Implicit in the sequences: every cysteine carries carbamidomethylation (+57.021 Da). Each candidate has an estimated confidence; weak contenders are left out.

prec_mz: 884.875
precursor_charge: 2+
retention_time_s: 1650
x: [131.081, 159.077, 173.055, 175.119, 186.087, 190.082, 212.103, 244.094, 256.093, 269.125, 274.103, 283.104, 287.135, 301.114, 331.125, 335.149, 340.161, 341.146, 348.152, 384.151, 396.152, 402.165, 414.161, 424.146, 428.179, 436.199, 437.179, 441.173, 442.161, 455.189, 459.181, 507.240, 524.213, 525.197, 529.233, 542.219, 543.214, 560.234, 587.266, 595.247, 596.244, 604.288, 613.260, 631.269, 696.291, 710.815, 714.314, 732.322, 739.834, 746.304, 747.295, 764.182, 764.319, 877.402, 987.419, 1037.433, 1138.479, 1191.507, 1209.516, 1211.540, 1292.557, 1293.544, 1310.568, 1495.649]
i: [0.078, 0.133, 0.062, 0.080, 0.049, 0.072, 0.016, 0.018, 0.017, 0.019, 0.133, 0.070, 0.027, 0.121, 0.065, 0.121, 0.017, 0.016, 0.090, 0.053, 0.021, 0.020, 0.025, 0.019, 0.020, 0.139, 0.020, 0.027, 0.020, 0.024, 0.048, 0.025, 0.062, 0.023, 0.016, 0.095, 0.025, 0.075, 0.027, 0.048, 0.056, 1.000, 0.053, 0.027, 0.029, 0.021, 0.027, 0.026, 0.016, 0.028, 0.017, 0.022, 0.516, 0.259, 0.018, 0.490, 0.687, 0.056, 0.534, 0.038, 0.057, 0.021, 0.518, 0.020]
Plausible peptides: {"SADGQTATCLCPATCR": "99%"}
Mods: only the fixed ones
Share of listed intensity explained: 88%
Bond coverage: 14 of 15
Order not fixed by the main ion series: S1-A2
Fragment assignments:
175.12 y1
335.15 y2
436.20 y3
507.24 y4
604.29 y5
764.32 y6
877.40 y7
1037.43 y8
1138.48 y9
1209.52 y10
1310.57 y11
1495.65 y13
159.08 b2
274.10 b3
331.13 b4
459.18 b5
560.23 b6
631.27 b7
732.32 b8
587.27 y5-NH3
746.30 y6-H2O
747.30 y6-NH3
1191.51 y10-H2O
1292.56 y11-H2O
1293.54 y11-NH3
710.82 y12-H2O^2
256.09 b3-H2O
441.17 b5-H2O
442.16 b5-NH3
542.22 b6-H2O
613.26 b7-H2O
714.31 b8-H2O
987.42 b10-H2O
131.08 a2
173.06 DG internal
186.09 GQ internal
244.09 ADG internal
269.13 GQT-H2O internal
287.14 GQT internal
301.11 DGQ internal
402.17 DGQT internal

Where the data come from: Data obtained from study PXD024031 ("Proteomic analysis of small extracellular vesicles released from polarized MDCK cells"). Source species: Canis lupus familiaris. Conditions of this sample: strain: MDCK; material: small extracellular vesicles (100,000 g pellet) from conditioned medium; medium: culture medium without fetal bovine serum. The sample was digested using trypsin. Data were collected on Q Exactive.